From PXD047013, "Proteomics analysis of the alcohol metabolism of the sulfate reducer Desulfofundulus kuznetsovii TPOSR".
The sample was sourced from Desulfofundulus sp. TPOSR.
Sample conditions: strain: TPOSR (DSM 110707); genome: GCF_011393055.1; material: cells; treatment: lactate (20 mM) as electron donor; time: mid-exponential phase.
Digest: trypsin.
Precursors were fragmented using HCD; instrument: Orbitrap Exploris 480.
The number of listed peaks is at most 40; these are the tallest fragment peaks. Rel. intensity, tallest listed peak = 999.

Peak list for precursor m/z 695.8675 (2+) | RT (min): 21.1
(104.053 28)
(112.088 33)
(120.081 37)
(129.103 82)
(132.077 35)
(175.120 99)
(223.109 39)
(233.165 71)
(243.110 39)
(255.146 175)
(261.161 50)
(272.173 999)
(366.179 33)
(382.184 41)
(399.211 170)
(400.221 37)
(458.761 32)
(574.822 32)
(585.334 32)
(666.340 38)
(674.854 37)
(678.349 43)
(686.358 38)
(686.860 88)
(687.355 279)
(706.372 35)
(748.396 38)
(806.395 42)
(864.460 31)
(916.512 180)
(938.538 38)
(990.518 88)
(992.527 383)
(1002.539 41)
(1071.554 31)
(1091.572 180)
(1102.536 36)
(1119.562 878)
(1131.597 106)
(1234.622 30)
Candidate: NQRPFYLAEPR - very high, 99%
Bond coverage: 7 of 10; From protein: Flagellar biosynthesis protein FlhG (SAMN02745219_01567, A0A1M6FVK3); Position in protein: 259-269; Neutral mass: 1389.720 Da; Order not fixed by the main ion series: N1-Q2, P4-F5, L7-A8
Fragment ions: 112.088 immonium R-NH3; 120.081 immonium F; 175.120 y1; 243.110 b2; 255.146 y2-NH3; 272.173 y2; 382.184 b3-NH3; 399.211 b3; 574.822 y9 2+; 585.334 y5; 686.860 precursor-H2O 2+; 687.355 precursor-NH3 2+; 748.396 y6; 806.395 b6; 990.518 b8; 992.527 y8; 1091.572 a9; 1102.536 b9-NH3; 1119.562 b9; 1131.597 y9-NH3